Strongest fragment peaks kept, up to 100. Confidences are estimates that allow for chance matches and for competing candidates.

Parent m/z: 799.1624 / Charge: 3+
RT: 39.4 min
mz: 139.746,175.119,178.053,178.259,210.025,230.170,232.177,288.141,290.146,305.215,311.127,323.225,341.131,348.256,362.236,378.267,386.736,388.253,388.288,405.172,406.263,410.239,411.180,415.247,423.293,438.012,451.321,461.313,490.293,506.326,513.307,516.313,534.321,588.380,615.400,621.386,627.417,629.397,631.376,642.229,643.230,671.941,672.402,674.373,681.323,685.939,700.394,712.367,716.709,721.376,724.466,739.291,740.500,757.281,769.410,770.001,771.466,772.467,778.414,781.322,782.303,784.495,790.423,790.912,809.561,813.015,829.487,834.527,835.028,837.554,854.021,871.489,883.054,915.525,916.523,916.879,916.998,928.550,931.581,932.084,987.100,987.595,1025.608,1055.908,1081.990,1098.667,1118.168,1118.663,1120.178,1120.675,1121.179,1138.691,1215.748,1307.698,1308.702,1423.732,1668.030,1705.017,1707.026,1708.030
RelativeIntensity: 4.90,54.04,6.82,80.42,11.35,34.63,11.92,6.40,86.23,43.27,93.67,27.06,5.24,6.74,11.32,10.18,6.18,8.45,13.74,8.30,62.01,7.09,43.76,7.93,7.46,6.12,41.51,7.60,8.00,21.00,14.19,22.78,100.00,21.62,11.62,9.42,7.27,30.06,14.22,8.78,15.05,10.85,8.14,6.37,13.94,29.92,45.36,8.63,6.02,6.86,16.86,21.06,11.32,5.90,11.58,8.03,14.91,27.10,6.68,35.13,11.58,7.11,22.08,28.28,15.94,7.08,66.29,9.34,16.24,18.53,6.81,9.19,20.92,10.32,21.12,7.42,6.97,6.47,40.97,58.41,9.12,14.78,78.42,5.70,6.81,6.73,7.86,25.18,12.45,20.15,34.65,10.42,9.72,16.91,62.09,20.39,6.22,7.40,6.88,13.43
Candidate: (tmtpro)-TQPPPK(tmtpro)LPVGPSHK(tmtpro) (99%)
Molecular formula: C92[13C]21H186N22[15N]6O27 | Theoretical neutral mass: 2394.4569 Da | Precursor error: +3.5 ppm | Cleavages seen: 11 of 13 | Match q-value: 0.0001 | Protein match: NADH dehydrogenase [ubiquinone] 1 alpha subcomplex subunit 7 (Ndufa7, Q9Z1P6) | Location: 35-48 | Precursor neutral mass: 2394.465 Da
Fragment matches: cleaved tag at 305.215, a_1 at 378.267, y_4^2 at 386.736, b_1 at 406.263, y_5^2 at 415.247, y_1 at 451.321, a_2 at 506.326, y_7^2 at 513.307, b_2-H2O at 516.313, b_2 at 534.321, y_2 at 588.380, y_12^3 at 621.386, internal PPK(tmtpro) at 627.417, b_6^2 at 629.397, b_3 at 631.376, b_7^2 at 685.939, internal PPPK(tmtpro) at 724.466, internal PPK(tmtpro)L at 740.500, y_4 at 772.467, y_5 at 829.487, y_10^2 at 834.527, y_10^2+i at 835.028, internal PPPK(tmtpro)L at 837.554, y_11^2 at 883.054, y_6 at 928.550, y_12^2 at 931.581, y_12^2+i at 932.084, y_13-NH3^2 at 987.100, y_13-NH3^2+i at 987.595, y_7 at 1025.608, y_8-H2O at 1120.675, y_8 at 1138.691

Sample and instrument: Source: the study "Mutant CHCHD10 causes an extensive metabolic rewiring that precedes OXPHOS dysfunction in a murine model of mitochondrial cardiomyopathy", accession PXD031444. Species sampled: Mus musculus. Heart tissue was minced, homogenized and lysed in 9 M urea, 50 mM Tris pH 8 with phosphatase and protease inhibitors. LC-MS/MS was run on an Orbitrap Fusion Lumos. Sample conditions: material: heart. Peptides were generated by digestion with trypsin. How were the spectra acquired? On Orbitrap Fusion Lumos, using HCD.